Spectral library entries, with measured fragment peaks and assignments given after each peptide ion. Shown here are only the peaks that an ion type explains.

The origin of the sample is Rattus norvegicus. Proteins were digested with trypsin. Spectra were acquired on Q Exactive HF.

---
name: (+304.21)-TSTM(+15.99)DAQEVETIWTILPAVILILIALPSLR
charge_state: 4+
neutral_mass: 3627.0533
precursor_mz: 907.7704
mz: [159.092, 169.097, 175.119, 215.139, 227.175, 229.118, 258.108, 268.166, 270.124, 288.135, 381.250, 406.262, 455.261, 472.288, 493.295, 494.334, 585.372, 594.342, 607.417, 656.409, 723.367, 741.378, 769.493, 792.406, 856.404, 882.577, 927.441, 1055.500, 1108.745, 1120.546, 1166.524, 1184.542, 1221.830, 1283.611, 1320.896, 1412.652, 1488.988, 1495.690, 1513.702, 1602.069, 1608.771, 1812.864, 2008.987, 2122.072]
h: [5, 5, 4, 3, 3, 3, 10, 7, 6, 4, 8, 4, 6, 26, 3, 12, 26, 7, 12, 31, 4, 8, 38, 4, 30, 29, 58, 31, 16, 3, 9, 100, 13, 26, 3, 6, 54, 13, 6, 8, 9, 4, 3, 3]
annotation: ["imm. W", "internal PA", "y1", "internal TI", "internal IL", "internal EV", "internal QE", "internal PAV", "internal WT-H2O", "internal WT", "internal LPAV", "b1", "y4-NH3", "y4", "b2", "internal PAVIL", "y5", "b3", "internal PAVILI", "y6", "b4-H2O", "b4", "y7", "b5-CH4SO", "b5", "y8", "b6", "b7", "y10", "b8-CH4SO", "b8-H2O", "b8", "y11", "b9", "y12", "b10", "y14", "b11-H2O", "b11", "y15", "b12-H2O", "b13", "b15-H2O", "b16-H2O"]
Match probability: 99%

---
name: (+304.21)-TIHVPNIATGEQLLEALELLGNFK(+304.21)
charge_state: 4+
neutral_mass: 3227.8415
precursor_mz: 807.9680
mz: [120.081, 157.134, 185.128, 215.139, 243.134, 305.214, 314.171, 356.218, 451.320, 598.389, 656.405, 695.409, 712.432, 752.426, 755.474, 769.453, 865.511, 882.537, 995.622, 1079.653, 1124.669, 1150.691, 1233.724, 1251.739, 1290.750, 1308.759, 1437.804, 1547.849, 1565.861, 1650.948, 1660.925, 1678.944, 1775.005, 1792.030, 1921.072, 1974.090, 1992.108, 2105.198, 2234.239]
h: [7, 2, 2, 2, 9, 3, 4, 2, 22, 10, 9, 2, 10, 8, 18, 39, 4, 12, 3, 6, 2, 12, 3, 8, 3, 7, 26, 7, 100, 5, 6, 94, 3, 30, 31, 2, 23, 2, 3]
annotation: ["imm. F", "internal IA-CO", "internal IA", "internal LE-CO", "internal LE", "whole tag", "internal LEA", "internal LLE", "y1", "y2", "b3", "y3-NH3", "y3", "y4-NH3", "b4", "y4", "y5-NH3", "y5", "y6", "b7", "y7", "b8", "b9-H2O", "b9", "b10-H2O", "b10", "b11", "b12-H2O", "b12", "a13", "b13-H2O", "b13", "b14-NH3", "b14", "b15", "b16-H2O", "b16", "b17", "b18"]
Match probability: 99%

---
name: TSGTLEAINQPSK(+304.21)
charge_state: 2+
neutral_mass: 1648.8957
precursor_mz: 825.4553
mz: [189.087, 215.139, 228.098, 243.109, 243.134, 246.108, 305.214, 314.171, 329.146, 344.182, 347.156, 415.218, 432.245, 442.230, 451.320, 460.241, 538.352, 571.273, 589.283, 617.394, 632.326, 635.405, 642.309, 660.320, 745.454, 746.437, 755.394, 763.463, 773.399, 860.479, 877.506, 973.563, 990.591, 1044.602, 1061.627, 1190.670]
h: [3, 3, 4, 3, 4, 3, 4, 5, 6, 2, 4, 4, 2, 6, 15, 3, 9, 7, 3, 2, 2, 100, 12, 8, 6, 14, 3, 7, 2, 6, 28, 2, 11, 2, 10, 4]
annotation: ["b2", "internal TL", "b3-H2O", "internal NQ", "internal LE", "b3", "whole tag", "internal LEA", "b4-H2O", "internal TLE", "b4", "internal TLEA", "a5", "b5-H2O", "y1", "b5", "y2", "b6-H2O", "b6", "y3-H2O", "a7", "y3", "b7-H2O", "b7", "y4-H2O", "y4-NH3", "b8-H2O", "y4", "b8", "y5-NH3", "y5", "y6-NH3", "y6", "y7-NH3", "y7", "y8"]
Match probability: 99%

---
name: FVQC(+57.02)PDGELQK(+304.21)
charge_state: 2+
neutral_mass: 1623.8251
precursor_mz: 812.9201
mz: [120.081, 213.087, 219.149, 228.134, 247.144, 261.101, 270.108, 289.096, 305.214, 373.117, 375.203, 399.151, 451.320, 512.235, 535.233, 536.801, 561.368, 562.352, 579.378, 616.817, 640.293, 692.462, 821.505, 878.526, 993.554, 1072.596, 1073.578, 1090.606, 1233.614, 1250.637, 1360.684, 1361.670]
h: [23, 8, 34, 6, 19, 6, 7, 15, 8, 5, 27, 15, 47, 6, 4, 3, 4, 12, 38, 4, 4, 39, 8, 31, 14, 5, 3, 100, 2, 23, 9, 3]
annotation: ["imm. F", "internal PD", "a2", "internal VQ", "b2", "internal QC(+57.02)-CO", "internal PDG", "internal QC(+57.02)", "whole tag", "internal C(+57.02)PD", "b3", "internal PDGE", "y1", "internal PDGEL", "b4", "y7-H2O^2", "y2-H2O", "y2-NH3", "y2", "y8-H2O^2", "internal PDGELQ", "y3", "y4", "y5", "y6", "y7-H2O", "y7-NH3", "y7", "y8-NH3", "y8", "y9-H2O", "y9-NH3"]
Match probability: 99%

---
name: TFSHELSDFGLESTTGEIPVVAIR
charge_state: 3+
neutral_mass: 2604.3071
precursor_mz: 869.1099
mz: [110.071, 120.081, 143.118, 159.076, 169.134, 171.113, 175.119, 197.129, 221.128, 243.134, 288.119, 288.203, 296.197, 300.156, 354.141, 359.240, 367.234, 445.219, 458.309, 473.214, 557.377, 574.262, 602.257, 637.403, 654.430, 697.331, 715.342, 784.363, 802.373, 896.557, 899.385, 917.400, 953.578, 1036.474, 1046.459, 1054.626, 1064.469, 1093.496, 1103.480, 1121.491, 1155.675, 1206.579, 1216.561, 1234.575, 1242.707, 1345.606, 1363.618, 1371.748, 1432.639, 1450.648]
h: [5, 17, 6, 3, 5, 4, 11, 6, 5, 4, 5, 4, 5, 2, 3, 7, 6, 3, 7, 5, 4, 3, 16, 5, 100, 2, 12, 3, 5, 19, 4, 21, 68, 6, 4, 43, 13, 5, 12, 65, 14, 8, 4, 21, 19, 3, 14, 6, 3, 3]
annotation: ["imm. H", "imm. F", "internal GL-CO", "internal TG", "internal PV-CO", "internal GL", "y1", "internal PV", "a2", "internal EL", "internal TGE", "y2", "internal PVV", "internal GLE", "internal SHE", "y3", "internal PVVA", "a4", "y4", "b4", "y5", "a5", "b5", "y6-NH3", "y6", "b6-H2O", "b6", "b7-H2O", "b7", "y8", "b8-H2O", "b8", "y9", "a9", "b9-H2O", "y10", "b9", "a10", "b10-H2O", "b10", "y11", "a11", "b11-H2O", "b11", "y12", "b12-H2O", "b12", "y13", "b13-H2O", "b13"]
Match probability: 99%